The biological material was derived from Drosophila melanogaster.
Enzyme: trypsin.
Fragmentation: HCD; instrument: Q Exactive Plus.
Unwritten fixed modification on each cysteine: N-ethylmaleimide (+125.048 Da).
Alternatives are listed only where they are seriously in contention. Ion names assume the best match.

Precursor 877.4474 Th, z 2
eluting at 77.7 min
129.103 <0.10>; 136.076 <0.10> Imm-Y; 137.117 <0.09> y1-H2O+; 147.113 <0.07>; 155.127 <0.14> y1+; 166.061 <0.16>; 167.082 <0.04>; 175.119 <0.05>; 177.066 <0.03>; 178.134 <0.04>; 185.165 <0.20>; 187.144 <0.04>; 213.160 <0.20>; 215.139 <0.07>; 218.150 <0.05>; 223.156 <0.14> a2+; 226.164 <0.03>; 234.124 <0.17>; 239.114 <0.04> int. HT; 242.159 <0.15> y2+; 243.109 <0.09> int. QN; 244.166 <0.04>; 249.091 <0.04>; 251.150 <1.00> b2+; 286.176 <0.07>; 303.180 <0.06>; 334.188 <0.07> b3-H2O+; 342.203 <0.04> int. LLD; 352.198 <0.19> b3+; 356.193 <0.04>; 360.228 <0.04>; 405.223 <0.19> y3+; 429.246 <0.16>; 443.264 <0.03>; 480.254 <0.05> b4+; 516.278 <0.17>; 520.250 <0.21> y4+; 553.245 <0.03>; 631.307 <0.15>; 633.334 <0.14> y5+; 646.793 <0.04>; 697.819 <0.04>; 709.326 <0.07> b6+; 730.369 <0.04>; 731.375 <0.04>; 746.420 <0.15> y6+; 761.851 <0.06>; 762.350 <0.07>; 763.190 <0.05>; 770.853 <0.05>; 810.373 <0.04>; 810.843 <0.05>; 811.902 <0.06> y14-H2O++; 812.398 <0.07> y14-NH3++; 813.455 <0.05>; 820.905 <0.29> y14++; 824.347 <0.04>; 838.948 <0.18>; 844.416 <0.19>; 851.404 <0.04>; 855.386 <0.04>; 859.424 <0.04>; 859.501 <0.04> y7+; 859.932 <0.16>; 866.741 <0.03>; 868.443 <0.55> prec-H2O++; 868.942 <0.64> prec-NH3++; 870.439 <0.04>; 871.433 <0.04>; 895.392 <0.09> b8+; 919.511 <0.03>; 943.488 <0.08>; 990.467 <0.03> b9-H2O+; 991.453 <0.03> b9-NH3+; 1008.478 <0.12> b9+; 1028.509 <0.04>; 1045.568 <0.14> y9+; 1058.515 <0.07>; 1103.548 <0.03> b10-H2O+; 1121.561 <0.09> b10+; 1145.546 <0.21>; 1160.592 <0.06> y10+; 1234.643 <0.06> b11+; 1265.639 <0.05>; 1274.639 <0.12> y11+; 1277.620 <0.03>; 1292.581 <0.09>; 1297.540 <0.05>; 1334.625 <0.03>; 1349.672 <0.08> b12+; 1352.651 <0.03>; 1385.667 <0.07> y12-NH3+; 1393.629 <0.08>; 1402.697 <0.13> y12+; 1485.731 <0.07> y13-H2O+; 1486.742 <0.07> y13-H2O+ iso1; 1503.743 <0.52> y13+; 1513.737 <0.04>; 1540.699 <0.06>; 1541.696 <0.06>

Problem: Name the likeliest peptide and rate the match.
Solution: LHTQNDGEILLDYSK(+8) [very strong, 99%]

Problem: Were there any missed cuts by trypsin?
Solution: Missed sites: 0.

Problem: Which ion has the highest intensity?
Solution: That peak, m/z 251.150, is b2+: the first 2 residues (LH), charge 1+.